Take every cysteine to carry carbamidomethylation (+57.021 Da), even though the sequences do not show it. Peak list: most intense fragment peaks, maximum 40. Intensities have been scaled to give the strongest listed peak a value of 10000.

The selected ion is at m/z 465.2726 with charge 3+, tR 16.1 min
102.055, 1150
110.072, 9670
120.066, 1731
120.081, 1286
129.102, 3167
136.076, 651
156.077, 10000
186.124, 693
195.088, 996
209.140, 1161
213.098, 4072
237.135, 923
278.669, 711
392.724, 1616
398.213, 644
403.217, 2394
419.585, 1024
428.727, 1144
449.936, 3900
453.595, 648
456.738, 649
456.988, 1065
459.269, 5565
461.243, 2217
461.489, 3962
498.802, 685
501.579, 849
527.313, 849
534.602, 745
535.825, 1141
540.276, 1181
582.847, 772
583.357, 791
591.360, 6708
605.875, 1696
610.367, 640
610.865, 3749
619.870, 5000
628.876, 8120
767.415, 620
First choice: RVGSRVEVIGKGH (prob. 0.99)
Modifications: none; Mass error: +0.7 ppm; Intensity explained: 59%; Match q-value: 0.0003; Protein match: Dynactin subunit 1 (DCTN1, Q14203); Precursor neutral mass: 1392.796 Da; Cleavage: one end was not made by the enzyme; Order not shown by the fragments: R1-R5, V6-E7, V8-I9
Ions assigned:
  156.077 y(1)+
  110.072 immonium H
  591.360 b(11)++
  459.269 prec-H2O+++
  619.870 b(12)++
  213.098 y(2)+
  610.865 b(12)-H2O++
  392.724 b(7)++
  120.081 b(2)-NH3++
  102.055 immonium E
  195.088 y(2)-H2O+
  527.313 b(10)++
  582.847 b(11)-NH3++
  278.669 b(5)++
  186.124 int GK
  498.802 b(9)++
  398.213 y(4)+
  610.367 y(6)+
  767.415 b(7)-NH3+

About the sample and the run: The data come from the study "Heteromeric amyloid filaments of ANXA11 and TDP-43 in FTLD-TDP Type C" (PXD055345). Sampled organism(s): Homo sapiens. Sample details: material: prefrontal cortex, sarkosyl-insoluble filament extract; clinical group: FTLD-TDP type C; extract: sarkosyl-insoluble, chymotrypsin digest; fraction: 3. Cleaved with chymotrypsin. The spectra come from Q Exactive Plus, and fragmentation was by HCD.